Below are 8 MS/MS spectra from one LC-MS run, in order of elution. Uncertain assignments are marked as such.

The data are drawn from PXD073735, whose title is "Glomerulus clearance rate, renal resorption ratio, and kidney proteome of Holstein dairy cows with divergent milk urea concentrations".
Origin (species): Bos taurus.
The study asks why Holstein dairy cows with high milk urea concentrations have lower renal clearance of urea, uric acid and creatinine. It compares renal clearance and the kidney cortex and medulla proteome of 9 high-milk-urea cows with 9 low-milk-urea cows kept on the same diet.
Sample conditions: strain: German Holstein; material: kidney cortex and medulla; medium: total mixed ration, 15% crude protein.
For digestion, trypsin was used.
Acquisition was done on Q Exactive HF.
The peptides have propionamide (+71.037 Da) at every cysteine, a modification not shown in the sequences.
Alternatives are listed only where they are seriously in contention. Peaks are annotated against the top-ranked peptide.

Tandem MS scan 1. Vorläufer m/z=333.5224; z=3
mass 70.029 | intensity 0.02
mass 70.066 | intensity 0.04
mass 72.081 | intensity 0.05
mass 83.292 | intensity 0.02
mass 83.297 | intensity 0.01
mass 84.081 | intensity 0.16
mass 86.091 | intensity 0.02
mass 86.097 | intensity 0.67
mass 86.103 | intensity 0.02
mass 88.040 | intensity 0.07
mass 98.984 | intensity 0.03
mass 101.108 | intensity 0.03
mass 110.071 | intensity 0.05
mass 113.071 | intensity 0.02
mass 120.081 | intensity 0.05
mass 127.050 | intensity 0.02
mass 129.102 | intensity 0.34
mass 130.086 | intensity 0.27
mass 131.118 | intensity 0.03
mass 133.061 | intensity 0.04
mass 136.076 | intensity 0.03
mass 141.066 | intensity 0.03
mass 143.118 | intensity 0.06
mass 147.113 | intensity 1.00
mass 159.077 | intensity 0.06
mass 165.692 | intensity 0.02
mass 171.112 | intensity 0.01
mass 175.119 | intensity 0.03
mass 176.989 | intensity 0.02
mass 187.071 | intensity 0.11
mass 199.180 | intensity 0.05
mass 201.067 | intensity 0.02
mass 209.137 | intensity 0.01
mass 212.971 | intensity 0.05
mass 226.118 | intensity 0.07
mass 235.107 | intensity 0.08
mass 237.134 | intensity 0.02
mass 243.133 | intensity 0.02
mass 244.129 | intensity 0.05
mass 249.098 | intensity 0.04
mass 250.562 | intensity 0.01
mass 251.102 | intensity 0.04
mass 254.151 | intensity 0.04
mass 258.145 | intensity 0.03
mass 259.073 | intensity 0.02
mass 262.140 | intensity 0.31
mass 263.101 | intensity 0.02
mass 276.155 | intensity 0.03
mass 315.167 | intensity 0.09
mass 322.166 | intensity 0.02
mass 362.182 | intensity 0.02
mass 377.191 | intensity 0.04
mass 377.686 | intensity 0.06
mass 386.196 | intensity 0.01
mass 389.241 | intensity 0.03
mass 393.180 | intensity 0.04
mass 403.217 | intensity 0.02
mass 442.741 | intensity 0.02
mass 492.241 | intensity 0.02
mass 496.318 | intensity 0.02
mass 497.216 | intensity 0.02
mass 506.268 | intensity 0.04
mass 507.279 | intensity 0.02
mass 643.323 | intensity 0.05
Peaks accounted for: 147.113 [y1] | 262.140 [y2] | 393.180 [y3] | 506.268 [y4] | 643.323 [y5] | 322.166 [y5 2+] | 386.196 [y6 2+] | 442.741 [y7 2+] | 129.102 [y1-H2O] | 130.086 [y1-NH3] | 244.129 [y2-H2O] | 377.191 [y6-H2O 2+] | 377.686 [y6-NH3 2+] | 199.180 [a2] | 497.216 [internal HLMD] | 84.081 [imm(K-NH3)] | 86.097 [imm(L/I)] | 88.040 [imm(D)] | 101.108 [imm(K)] | 110.071 [imm(H)]
Top candidate: IIQHLMDK as its M+1 isotope, 99%
Theoretical neutral mass: 996.5426 Da; Matched intensity: 70%; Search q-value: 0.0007; Stretches of unproven order: none

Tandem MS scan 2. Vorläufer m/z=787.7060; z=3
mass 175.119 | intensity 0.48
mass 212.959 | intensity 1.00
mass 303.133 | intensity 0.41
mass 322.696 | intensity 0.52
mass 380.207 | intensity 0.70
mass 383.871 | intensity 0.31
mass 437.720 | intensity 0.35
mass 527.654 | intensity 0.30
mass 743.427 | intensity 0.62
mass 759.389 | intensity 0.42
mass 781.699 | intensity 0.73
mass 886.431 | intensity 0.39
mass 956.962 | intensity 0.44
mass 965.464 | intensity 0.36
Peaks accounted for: 175.119 [y1] | 322.696 [y5 2+] | 380.207 [y6 2+] | 437.720 [y7 2+] | 886.431 [y15 2+] | 965.464 [y17 2+] | 303.133 [b4] | 956.962 [y17-NH3 2+] | 781.699 [p-NH3 3+]
Top candidate: SSGAQSASLGRPEEEDDELARR as its M+1 isotope, 85%
Theoretical neutral mass: 2359.1000 Da; Matched intensity: 62%; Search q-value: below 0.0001; Species: Bos taurus; Stretches of unproven order: S1-A4, S6-A7, S8-E15, E18-R21

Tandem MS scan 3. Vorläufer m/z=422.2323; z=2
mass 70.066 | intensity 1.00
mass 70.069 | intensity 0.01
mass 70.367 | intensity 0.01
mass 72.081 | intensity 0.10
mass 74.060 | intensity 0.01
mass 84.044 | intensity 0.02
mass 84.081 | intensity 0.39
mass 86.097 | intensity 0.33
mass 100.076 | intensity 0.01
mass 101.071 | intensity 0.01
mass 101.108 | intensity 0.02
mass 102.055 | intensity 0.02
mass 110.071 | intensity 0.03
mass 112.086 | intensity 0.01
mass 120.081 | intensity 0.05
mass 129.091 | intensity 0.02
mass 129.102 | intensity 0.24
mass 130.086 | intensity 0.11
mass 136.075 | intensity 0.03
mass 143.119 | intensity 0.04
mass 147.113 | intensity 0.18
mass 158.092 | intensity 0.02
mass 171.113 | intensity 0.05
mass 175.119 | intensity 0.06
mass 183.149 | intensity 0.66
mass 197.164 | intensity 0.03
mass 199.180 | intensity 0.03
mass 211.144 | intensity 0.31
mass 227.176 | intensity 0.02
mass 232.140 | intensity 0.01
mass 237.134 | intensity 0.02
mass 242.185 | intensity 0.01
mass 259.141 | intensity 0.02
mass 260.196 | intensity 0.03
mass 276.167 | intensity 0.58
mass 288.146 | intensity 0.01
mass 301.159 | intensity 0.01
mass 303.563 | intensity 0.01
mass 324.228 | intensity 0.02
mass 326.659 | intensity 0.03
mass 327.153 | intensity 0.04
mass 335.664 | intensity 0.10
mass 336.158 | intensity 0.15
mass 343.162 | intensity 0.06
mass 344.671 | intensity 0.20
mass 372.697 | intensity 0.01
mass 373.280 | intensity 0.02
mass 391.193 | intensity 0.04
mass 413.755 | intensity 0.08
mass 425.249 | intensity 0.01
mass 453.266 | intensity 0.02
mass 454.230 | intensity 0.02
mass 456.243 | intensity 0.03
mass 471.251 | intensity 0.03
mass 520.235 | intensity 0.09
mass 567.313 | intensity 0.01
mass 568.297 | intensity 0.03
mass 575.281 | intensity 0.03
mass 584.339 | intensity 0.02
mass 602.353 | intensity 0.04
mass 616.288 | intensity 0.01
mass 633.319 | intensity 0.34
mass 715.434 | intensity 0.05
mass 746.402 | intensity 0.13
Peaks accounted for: 175.119 [y1] | 276.167 [y2] | 391.193 [y3] | 520.235 [y4] | 633.319 [y5] | 746.402 [y6] | 211.144 [b2] | 324.228 [b3] | 453.266 [b4] | 568.297 [b5] | 158.092 [y1-NH3] | 259.141 [y2-NH3] | 616.288 [y5-NH3] | 183.149 [a2] | 199.180 [internal LL-CO] | 227.176 [internal LL] | 70.066 [imm(P)] | 74.060 [imm(T)] | 84.044 [imm(E-H2O)] | 86.097 [imm(L/I)] | 102.055 [imm(E)] | 112.086 [imm(R-NH3)]
Top candidate: PLLEDTR, 99%
Theoretical neutral mass: 842.4498 Da; Matched intensity: 61%; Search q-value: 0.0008; Species: Bos taurus; Stretches of unproven order: none

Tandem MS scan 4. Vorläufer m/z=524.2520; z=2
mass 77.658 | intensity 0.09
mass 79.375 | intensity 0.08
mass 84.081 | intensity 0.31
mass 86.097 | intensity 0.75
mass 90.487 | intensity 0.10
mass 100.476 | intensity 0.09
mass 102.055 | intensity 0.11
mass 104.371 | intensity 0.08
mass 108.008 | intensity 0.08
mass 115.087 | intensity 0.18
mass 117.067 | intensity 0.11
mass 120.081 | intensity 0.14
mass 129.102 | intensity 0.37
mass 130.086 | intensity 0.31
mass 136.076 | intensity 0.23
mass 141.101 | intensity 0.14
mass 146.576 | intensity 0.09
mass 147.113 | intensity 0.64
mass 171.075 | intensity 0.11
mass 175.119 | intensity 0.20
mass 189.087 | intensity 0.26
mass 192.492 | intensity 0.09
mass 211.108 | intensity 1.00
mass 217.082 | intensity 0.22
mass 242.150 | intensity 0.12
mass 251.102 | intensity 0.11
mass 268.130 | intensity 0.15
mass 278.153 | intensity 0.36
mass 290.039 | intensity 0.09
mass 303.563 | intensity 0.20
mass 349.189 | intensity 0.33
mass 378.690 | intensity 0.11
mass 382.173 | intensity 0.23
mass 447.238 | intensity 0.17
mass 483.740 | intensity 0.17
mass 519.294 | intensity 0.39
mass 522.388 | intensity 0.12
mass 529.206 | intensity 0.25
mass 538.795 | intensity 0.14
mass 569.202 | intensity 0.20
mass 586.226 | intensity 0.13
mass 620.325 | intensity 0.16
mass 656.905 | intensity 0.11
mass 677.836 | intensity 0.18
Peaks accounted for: 147.113 [y1] | 278.153 [y2] | 349.189 [y3] | 519.294 [y5] | 211.108 [b2] | 268.130 [b3] | 382.173 [b4] | 529.206 [b5] | 586.226 [b6] | 129.102 [y1-H2O] | 130.086 [y1-NH3] | 251.102 [b3-NH3] | 569.202 [b6-NH3] | 242.150 [internal GLA] | 84.081 [imm(K-NH3)] | 86.097 [imm(L/I)]
Top candidate: IN[-17.0265]GNM[+15.9949]GLAMK, 70%

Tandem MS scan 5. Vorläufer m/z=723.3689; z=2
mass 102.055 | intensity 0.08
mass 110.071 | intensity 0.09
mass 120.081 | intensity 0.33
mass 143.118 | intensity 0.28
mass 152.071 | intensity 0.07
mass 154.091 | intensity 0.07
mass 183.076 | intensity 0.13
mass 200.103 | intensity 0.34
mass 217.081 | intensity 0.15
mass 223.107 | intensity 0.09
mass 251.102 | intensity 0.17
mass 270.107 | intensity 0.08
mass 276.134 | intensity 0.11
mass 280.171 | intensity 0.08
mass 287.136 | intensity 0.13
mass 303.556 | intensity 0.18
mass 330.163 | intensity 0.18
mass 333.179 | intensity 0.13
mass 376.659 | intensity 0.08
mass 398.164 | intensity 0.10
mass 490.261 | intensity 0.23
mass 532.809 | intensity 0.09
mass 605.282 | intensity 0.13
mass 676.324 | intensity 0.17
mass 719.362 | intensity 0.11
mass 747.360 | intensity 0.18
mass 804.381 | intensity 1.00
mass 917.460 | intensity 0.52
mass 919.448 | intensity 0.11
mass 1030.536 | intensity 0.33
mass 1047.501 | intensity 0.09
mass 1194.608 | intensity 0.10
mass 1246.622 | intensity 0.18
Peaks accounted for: 490.261 [y4] | 605.282 [y5] | 676.324 [y6] | 747.360 [y7] | 804.381 [y8] | 917.460 [y9] | 1030.536 [y10] | 1246.622 [y12] | 200.103 [b2] | 287.136 [b3] | 183.076 [b2-NH3] | 270.107 [b3-NH3] | 398.164 [b4-H2O] | 217.081 [internal SE] | 330.163 [internal SEL] | 102.055 [imm(E)]
Top candidate: AQSELLGAADE[+14.0157]ATR, 85%
Theoretical neutral mass: 1444.7158 Da; Matched intensity: 64%; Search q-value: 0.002; Species: Bos taurus; Stretches of unproven order: A1-Q2, E11-R14

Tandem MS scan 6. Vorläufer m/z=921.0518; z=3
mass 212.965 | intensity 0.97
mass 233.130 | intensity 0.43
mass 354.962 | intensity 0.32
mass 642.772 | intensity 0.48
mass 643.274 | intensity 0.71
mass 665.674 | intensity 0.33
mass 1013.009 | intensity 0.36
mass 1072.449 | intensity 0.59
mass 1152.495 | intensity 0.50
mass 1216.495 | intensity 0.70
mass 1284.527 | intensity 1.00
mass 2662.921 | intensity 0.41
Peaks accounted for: 1072.449 [y10] | 1284.527 [y12] | 642.772 [y12 2+] | 1216.495 [b9] | 1152.495 [b9-CH4SO] | 643.274 [y12 2+ isotope]
Top candidate: YNM[+15.9949]RVEDYEPYPDDGTGYGDYPK as its M+1 isotope, 60%

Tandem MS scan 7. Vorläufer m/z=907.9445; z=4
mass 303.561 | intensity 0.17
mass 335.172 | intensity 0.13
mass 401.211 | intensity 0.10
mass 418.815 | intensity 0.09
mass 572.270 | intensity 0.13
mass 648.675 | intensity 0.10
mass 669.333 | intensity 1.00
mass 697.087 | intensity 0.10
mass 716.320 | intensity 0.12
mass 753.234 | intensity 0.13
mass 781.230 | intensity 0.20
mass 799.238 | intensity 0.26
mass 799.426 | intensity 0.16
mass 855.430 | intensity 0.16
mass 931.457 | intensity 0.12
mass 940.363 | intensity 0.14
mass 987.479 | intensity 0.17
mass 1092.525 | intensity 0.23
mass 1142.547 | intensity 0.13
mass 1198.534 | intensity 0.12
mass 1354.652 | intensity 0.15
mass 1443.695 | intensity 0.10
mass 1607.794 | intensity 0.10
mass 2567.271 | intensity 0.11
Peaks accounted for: 401.211 [y3] | 572.270 [y5] | 669.333 [y6] | 335.172 [y6 2+] | 855.430 [y8] | 1354.652 [y13] | 1142.547 [y22 2+] | 799.426 [b8] | 987.479 [b10] | 1443.695 [b14]
Top candidate: KNADGVTLMGINQTGDQASQNKPSSDLSVPGNPER as its M+3 isotope, 55%

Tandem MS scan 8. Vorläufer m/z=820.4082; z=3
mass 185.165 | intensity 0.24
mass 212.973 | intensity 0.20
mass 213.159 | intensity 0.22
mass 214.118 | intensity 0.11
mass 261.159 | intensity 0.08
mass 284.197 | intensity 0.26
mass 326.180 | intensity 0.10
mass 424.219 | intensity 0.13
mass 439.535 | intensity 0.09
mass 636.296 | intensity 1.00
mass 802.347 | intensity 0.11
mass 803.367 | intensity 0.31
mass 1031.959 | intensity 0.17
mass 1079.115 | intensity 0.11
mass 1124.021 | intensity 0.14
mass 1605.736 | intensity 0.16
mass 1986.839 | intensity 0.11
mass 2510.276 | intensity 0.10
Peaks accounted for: 1605.736 [y14] | 803.367 [y14 2+] | 1031.959 [y18 2+] | 1124.021 [y20 2+] | 213.159 [b2] | 284.197 [b3] | 185.165 [a2] | 214.118 [internal NV]
Top candidate: VIAINVEDPDAANYN[+0.9840]DINDVKR, 20% or VIAINVEDPDAAN[+0.9840]YNDINDVKR, 20% or VIAINVEDPDAANYNDIN[+0.9840]DVKR, 20%
Localization is not certain.